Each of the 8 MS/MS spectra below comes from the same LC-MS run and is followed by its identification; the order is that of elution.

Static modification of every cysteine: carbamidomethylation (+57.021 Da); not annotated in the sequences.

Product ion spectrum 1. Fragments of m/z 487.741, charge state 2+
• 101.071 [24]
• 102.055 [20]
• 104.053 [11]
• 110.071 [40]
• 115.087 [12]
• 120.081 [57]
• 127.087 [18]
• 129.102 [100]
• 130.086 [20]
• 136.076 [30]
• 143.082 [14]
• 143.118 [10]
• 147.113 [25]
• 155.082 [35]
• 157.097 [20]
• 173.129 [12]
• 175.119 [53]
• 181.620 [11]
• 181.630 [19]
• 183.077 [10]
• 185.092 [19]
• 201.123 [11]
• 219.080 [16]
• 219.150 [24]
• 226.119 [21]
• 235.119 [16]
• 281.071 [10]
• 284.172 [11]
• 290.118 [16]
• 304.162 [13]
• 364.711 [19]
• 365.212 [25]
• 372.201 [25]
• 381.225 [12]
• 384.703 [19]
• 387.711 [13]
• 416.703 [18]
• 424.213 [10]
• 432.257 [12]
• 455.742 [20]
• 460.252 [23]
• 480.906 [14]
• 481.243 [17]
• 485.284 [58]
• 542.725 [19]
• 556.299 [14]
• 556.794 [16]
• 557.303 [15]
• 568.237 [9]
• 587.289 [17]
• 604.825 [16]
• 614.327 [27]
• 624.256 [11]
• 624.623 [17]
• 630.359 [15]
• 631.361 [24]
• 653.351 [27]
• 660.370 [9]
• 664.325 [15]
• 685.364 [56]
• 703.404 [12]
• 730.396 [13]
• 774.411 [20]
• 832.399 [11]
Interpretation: AAM(ox)AEPNVR
Assignment confidence: high, 99%
Other contenders: -
Assigned peaks:
m/z 102.06: imm. E
m/z 104.05: imm. M
m/z 115.09: a2
m/z 143.08: b2
m/z 175.12: y1
m/z 226.12: b3-CH4SO
m/z 290.12: b3
m/z 384.70: y7-CH4SO²⁺
m/z 416.70: y7²⁺
m/z 455.74: prec-CH4SO²⁺
m/z 485.28: y4
m/z 614.33: y5
m/z 685.36: y6
m/z 832.40: y7

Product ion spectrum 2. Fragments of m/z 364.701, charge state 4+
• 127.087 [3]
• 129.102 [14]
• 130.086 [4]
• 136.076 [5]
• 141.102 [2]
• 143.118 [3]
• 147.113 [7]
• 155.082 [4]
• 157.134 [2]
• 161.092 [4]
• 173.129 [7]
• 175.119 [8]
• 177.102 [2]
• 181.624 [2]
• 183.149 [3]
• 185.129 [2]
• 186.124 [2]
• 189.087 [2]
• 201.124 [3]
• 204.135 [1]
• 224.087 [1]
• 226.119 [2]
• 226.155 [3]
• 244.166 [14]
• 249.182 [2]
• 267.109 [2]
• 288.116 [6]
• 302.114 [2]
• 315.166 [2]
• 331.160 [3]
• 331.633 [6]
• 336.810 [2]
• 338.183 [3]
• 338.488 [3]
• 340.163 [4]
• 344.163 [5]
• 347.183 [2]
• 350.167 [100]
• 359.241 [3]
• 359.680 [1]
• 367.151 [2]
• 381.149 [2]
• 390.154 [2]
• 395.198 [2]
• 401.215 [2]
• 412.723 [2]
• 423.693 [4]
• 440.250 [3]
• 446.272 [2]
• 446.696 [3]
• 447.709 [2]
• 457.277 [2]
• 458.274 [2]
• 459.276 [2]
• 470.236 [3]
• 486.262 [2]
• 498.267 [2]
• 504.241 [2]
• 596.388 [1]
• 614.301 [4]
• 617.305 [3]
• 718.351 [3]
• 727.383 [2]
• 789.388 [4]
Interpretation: KDENKIDGVNVPK
Assignment confidence: fairly high, 90%
Other contenders: -
Assigned peaks:
m/z 129.10: y1-H2O
m/z 130.09: y1-NH3
m/z 147.11: y1
m/z 226.12: b2-H2O
m/z 226.16: y2-H2O
m/z 244.17: y2
m/z 412.72: y8-NH3²⁺
m/z 440.25: y4-NH3
m/z 457.28: y4

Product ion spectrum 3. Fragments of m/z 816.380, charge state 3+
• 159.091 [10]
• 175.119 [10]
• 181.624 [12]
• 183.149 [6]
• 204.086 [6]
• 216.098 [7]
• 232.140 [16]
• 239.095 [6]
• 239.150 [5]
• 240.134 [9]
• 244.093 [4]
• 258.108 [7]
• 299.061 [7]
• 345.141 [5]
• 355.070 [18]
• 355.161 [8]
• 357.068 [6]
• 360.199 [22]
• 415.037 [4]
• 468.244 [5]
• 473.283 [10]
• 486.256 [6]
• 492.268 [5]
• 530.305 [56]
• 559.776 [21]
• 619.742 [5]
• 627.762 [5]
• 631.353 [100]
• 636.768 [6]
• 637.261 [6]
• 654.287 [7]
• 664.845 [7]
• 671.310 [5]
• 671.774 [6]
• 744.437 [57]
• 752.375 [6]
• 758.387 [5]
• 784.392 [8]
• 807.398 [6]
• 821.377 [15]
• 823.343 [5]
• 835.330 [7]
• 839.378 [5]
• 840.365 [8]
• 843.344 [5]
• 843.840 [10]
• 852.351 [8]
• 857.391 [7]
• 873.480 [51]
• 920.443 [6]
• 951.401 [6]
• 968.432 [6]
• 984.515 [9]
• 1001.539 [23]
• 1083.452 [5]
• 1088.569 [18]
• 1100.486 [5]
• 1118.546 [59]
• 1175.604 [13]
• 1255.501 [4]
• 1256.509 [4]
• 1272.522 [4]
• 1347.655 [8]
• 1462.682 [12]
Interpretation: QKDQGNWQDGDSSQEITGLQGR
Assignment confidence: high, 99%
Other contenders: -
Assigned peaks:
m/z 159.09: imm. W
m/z 175.12: y1
m/z 216.10: internal SQ
m/z 232.14: y2
m/z 239.15: b2-H2O
m/z 240.13: b2-NH3
m/z 244.09: internal DQ
m/z 258.11: internal QE
m/z 345.14: internal SQE
m/z 355.16: b3-NH3
m/z 360.20: y3
m/z 473.28: y4
m/z 492.27: y9-H2O²⁺
m/z 530.31: y5
m/z 627.76: b11-H2O²⁺
m/z 631.35: y6
m/z 636.77: b11²⁺
m/z 654.29: b6-NH3
m/z 671.31: b6
m/z 671.77: b12-NH3²⁺
m/z 744.44: y7
m/z 839.38: b7-H2O
m/z 840.37: b7-NH3
m/z 843.34: b15-H2O²⁺
m/z 843.84: b15-NH3²⁺
m/z 852.35: b15²⁺
m/z 857.39: b7
m/z 873.48: y8
m/z 968.43: b8-NH3
m/z 984.52: y9-NH3
m/z 1001.54: y9
m/z 1083.45: b9-NH3
m/z 1088.57: y10
m/z 1100.49: b9
m/z 1175.60: y11
m/z 1255.50: b11-NH3
m/z 1256.51: b11-NH3 iso1
m/z 1272.52: b11
m/z 1347.66: y13
m/z 1462.68: y14

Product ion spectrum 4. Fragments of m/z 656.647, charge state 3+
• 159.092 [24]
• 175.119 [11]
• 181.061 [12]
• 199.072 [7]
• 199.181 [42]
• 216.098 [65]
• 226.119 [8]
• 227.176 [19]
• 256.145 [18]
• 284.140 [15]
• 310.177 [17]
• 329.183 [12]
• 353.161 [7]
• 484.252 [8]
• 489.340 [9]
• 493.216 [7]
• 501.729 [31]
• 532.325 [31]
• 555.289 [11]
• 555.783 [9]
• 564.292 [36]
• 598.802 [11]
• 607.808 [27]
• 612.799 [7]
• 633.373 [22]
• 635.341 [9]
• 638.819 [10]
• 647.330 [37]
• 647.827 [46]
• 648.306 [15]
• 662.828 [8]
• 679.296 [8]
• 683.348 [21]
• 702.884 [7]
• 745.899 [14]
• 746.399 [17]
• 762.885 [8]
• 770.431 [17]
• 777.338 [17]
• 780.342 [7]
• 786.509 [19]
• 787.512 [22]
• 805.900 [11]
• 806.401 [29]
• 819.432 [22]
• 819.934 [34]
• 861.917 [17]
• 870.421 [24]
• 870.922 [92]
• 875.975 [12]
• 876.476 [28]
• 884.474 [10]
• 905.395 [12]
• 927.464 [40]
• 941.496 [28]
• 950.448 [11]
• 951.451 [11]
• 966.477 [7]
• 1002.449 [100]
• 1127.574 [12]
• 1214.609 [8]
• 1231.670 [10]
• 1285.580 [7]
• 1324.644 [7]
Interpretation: AGAGQVAQPWPQESEEQR
Assignment confidence: fairly high, 90%
Other contenders: -
Assigned peaks:
m/z 159.09: imm. W
m/z 175.12: y1
m/z 484.25: b6
m/z 493.22: y8-NH3²⁺
m/z 501.73: y8²⁺
m/z 555.29: b7
m/z 683.35: b8
m/z 777.34: y6
m/z 905.40: y7
m/z 966.48: b10
m/z 1002.45: y8
m/z 1285.58: y10

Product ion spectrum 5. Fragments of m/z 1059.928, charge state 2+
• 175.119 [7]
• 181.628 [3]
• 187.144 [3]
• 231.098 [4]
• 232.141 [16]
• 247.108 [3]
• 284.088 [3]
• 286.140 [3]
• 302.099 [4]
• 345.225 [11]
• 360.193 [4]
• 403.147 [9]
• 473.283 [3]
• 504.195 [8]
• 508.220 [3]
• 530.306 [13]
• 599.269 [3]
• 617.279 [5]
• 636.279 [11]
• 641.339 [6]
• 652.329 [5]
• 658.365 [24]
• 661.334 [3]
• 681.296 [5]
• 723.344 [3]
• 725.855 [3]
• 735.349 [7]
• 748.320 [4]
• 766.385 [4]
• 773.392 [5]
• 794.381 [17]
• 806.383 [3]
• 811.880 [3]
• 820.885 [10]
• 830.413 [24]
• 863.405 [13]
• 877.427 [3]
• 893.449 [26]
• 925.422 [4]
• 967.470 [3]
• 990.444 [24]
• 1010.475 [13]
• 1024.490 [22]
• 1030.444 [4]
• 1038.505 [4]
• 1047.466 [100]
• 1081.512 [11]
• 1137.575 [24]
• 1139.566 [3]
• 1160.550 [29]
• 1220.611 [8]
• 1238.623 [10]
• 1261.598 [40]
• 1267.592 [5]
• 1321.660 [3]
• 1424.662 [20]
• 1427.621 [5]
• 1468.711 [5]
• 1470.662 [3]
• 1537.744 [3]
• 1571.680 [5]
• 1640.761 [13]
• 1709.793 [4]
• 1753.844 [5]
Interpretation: DQGSCGSCWAFGAVGAMSDR
Assignment confidence: fairly high, 90%
Other contenders: -
Assigned peaks:
m/z 175.12: y1
m/z 284.09: b3-NH3
m/z 508.22: y4
m/z 636.28: y6
m/z 735.35: y7
m/z 806.38: y8
m/z 863.41: y9
m/z 1010.48: y10
m/z 1081.51: y11
m/z 1267.59: y12
m/z 1427.62: y13
m/z 1571.68: y15
Probably mixed in: VASGNDHLVMLTTEGDLYTLGCGDQGQLGR, 3+, precursor 1059.84. Ions: y2 232.14, y3 345.23, y4 473.28, y5 530.31, y6 658.37, b7 681.30, y7 773.39, b8 794.38, y8 830.41, b9 893.45, y9 990.44, b10 1024.49, y10 1047.47, b11 1137.58, y11 1160.55, b12 1238.62, y12 1261.60, y13 1424.66, b14 1468.71, y14 1537.74, b16 1640.76, y16 1709.79, b17 1753.84

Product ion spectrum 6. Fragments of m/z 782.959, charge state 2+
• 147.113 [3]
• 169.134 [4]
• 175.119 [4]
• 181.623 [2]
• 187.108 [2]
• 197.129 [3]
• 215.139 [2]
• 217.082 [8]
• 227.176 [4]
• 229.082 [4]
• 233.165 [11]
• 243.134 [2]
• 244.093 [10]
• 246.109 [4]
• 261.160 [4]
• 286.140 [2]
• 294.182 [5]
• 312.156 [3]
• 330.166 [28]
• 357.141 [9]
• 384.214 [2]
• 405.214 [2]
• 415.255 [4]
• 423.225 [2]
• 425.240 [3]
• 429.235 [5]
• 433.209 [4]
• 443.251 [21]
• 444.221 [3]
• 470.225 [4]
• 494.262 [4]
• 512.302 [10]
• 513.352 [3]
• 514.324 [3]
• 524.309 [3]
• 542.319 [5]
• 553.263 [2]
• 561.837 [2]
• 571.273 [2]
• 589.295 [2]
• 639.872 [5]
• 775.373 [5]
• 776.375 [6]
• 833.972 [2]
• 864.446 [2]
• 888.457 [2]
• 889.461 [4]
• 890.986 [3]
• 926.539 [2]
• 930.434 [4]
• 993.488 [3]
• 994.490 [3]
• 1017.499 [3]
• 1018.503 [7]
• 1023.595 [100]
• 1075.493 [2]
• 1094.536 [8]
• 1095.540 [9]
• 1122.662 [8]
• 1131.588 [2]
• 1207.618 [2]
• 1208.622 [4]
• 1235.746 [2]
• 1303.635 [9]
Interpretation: SELLVPGSQLVLGPR
Assignment confidence: fairly high, 90%
Other contenders: -
Assigned peaks:
m/z 169.13: internal VP-CO
m/z 175.12: y1
m/z 197.13: internal VP
m/z 215.14: internal EL-CO
m/z 217.08: b2
m/z 227.18: internal LL
m/z 243.13: internal EL
m/z 312.16: b3-H2O
m/z 330.17: b3
m/z 415.26: a4
m/z 425.24: b4-H2O
m/z 443.25: b4
m/z 512.30: y10²⁺
m/z 514.32: a5
m/z 524.31: b5-H2O
m/z 542.32: b5
m/z 561.84: y11²⁺
m/z 926.54: y9
m/z 1023.60: y10
m/z 1122.66: y11
m/z 1235.75: y12

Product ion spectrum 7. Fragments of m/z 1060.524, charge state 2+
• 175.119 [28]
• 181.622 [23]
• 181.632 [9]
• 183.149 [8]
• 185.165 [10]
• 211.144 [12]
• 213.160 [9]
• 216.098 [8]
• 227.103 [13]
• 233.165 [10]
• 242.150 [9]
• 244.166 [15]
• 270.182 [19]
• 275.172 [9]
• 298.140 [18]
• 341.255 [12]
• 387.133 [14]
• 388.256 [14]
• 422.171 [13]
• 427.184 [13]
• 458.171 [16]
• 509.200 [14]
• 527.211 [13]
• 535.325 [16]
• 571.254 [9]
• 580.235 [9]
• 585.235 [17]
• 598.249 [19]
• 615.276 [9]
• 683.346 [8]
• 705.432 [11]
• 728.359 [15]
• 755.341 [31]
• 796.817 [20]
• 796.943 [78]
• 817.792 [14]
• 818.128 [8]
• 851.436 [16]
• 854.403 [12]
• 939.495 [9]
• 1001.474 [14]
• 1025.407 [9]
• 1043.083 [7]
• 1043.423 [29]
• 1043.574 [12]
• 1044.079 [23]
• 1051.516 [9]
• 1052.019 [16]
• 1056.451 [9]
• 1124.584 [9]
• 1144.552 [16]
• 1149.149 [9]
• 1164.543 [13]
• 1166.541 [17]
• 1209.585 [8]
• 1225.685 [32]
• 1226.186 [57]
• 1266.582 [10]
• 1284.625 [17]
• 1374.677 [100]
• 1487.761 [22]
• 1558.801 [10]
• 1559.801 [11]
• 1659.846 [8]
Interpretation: QSGSTTALPLYFVGLYCDK
Assignment confidence: high, 99%
Other contenders: -
Assigned peaks:
m/z 216.10: b2
m/z 270.18: internal VGL
m/z 422.17: y3
m/z 585.24: y4
m/z 615.28: b7-H2O
m/z 728.36: b8-H2O
m/z 755.34: y6
m/z 854.40: y7
m/z 1001.47: y8
m/z 1051.52: prec-H2O²⁺
m/z 1052.02: prec-NH3²⁺
m/z 1164.54: y9
m/z 1374.68: y11
m/z 1487.76: y12
m/z 1558.80: y13
m/z 1559.80: y13 iso1
m/z 1659.85: y14

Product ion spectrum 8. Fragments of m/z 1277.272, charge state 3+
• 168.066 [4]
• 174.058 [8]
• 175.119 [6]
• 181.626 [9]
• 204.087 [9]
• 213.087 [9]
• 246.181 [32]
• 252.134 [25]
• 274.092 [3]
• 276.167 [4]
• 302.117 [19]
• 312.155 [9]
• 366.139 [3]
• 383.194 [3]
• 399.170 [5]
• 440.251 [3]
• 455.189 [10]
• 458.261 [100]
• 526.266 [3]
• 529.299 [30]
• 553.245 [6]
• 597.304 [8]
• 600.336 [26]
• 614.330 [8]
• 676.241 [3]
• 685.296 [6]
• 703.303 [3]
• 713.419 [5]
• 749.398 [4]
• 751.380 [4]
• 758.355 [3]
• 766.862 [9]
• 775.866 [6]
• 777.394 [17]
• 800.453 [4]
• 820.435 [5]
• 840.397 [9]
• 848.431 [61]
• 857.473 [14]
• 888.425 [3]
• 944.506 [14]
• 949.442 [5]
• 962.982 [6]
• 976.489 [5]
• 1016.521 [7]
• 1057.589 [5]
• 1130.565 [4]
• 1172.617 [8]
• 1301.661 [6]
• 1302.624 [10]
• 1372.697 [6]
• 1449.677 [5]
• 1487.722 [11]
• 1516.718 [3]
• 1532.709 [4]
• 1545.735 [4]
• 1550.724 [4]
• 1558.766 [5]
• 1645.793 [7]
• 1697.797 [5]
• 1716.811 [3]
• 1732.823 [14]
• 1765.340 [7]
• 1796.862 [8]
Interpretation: (ac)-MQPPGPPPAYAPANGDFTFVSSADAEDLSGSIAAPDVK
Assignment confidence: high, 99%
Other contenders: -
Assigned peaks:
m/z 174.06: b1
m/z 213.09: internal PD
m/z 246.18: y2
m/z 252.13: internal PPG
m/z 302.12: b2
m/z 312.16: internal PDV
m/z 383.19: internal APDV
m/z 399.17: b3
m/z 440.25: y4-H2O
m/z 455.19: internal PANGD
m/z 458.26: y4
m/z 526.27: internal PPPAY
m/z 529.30: y5
m/z 553.25: b5
m/z 597.30: internal PPPAYA
m/z 600.34: y6
m/z 713.42: y7
m/z 800.45: y8
m/z 857.47: y9
m/z 944.51: y10
m/z 1057.59: y11
m/z 1172.62: y12
m/z 1301.66: y13
m/z 1372.70: y14
m/z 1449.68: y29-NH3²⁺
m/z 1487.72: y15
m/z 1558.77: y16
m/z 1645.79: y17
m/z 1732.82: y18

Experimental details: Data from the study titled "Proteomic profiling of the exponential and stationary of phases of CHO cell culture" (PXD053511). Sample species: Cricetulus griseus. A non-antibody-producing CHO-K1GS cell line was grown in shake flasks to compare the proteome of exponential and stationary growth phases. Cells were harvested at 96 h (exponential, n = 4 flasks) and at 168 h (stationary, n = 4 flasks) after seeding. Proteins were proteolysed with trypsin. Spectra were acquired by HCD fragmentation; the instrument was Orbitrap Eclipse.